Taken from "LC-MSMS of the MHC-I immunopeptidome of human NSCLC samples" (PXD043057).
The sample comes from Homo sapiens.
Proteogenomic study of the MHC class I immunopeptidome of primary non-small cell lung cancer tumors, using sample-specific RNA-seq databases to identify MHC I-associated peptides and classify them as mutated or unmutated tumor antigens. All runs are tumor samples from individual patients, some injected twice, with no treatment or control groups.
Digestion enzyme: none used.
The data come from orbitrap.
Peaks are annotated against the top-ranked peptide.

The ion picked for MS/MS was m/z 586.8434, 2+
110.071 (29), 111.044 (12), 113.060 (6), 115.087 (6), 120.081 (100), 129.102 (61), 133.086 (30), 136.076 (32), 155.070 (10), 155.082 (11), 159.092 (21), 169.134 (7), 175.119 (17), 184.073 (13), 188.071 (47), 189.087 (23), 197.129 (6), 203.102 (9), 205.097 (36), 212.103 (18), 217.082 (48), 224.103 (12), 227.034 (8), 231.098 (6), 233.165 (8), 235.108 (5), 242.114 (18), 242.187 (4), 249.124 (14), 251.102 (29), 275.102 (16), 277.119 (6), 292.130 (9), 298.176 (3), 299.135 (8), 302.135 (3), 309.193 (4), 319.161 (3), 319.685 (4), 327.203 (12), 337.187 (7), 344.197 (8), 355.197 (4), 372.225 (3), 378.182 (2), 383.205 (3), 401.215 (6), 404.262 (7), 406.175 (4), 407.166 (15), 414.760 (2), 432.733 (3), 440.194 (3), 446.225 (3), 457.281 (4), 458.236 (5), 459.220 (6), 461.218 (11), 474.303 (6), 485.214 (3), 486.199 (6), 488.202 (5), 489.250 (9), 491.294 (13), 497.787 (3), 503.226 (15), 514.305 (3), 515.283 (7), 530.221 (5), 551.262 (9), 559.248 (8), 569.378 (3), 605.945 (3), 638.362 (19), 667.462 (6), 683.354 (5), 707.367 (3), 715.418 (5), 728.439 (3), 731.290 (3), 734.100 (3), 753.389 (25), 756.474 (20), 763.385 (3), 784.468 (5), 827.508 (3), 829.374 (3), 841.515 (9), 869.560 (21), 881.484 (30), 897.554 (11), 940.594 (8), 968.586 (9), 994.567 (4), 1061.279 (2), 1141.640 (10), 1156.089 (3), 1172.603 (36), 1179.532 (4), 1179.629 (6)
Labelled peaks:
- immonium W, 159.092
- a2, 203.102
- y1, 205.097
- b2, 231.098
- b3, 302.135
- b4, 458.236
- a7, 756.474
- b7, 784.468
- a8, 869.560
- b8, 897.554
- a9, 940.594
- b9, 968.586
Possible peptides:
  TEARKVVLAW | good
Elemental formula: C54H89N15O14 | Bond coverage: 6 of 9 | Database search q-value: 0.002